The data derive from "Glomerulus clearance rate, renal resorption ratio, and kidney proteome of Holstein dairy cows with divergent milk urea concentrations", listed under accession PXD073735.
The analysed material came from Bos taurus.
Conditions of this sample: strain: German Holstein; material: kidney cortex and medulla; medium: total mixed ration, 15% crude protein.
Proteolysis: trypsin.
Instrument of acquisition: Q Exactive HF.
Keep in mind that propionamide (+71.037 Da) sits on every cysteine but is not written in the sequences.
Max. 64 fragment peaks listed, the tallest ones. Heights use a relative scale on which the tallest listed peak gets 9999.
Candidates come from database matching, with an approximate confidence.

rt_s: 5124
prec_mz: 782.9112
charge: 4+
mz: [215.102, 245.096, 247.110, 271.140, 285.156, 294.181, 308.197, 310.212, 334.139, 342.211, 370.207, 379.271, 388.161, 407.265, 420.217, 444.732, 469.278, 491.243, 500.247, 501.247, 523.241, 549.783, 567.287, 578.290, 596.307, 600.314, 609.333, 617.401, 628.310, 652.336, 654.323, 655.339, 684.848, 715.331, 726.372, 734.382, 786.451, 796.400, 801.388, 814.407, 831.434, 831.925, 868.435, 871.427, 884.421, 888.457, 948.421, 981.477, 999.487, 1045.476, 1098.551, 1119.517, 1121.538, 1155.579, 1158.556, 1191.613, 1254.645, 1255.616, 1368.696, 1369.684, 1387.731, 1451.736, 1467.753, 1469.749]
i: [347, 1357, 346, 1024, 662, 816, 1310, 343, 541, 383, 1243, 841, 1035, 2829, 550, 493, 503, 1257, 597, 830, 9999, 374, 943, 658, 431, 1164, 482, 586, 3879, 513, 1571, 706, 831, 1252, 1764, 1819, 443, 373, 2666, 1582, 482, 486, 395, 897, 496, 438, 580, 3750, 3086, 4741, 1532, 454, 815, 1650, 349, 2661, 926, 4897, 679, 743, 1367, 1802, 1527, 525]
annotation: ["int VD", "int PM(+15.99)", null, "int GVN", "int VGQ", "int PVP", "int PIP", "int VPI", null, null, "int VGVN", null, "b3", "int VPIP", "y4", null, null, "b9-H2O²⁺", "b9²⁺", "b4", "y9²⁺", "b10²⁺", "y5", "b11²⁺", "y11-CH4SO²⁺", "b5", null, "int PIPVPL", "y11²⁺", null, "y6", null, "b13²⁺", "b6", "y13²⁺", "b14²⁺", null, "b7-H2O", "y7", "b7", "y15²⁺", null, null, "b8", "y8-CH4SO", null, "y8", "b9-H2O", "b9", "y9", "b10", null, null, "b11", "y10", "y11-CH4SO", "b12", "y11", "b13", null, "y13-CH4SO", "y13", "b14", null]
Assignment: YSHLVDVGQVGVNVPIPVPLPM(+15.99)FSFTGSR (confidence 0.99)
Modifications: oxidation on M22; Molecular formula: C144H222N36O40S; Calculated monoisotopic mass: 3127.6165 Da; Precursor mass error: -0.3 ppm; Intensity explained: 89%; Neutral mass: 3127.616 Da; Order taken from the database: Y1-H3, P15-I16, P17-V18, T26-R29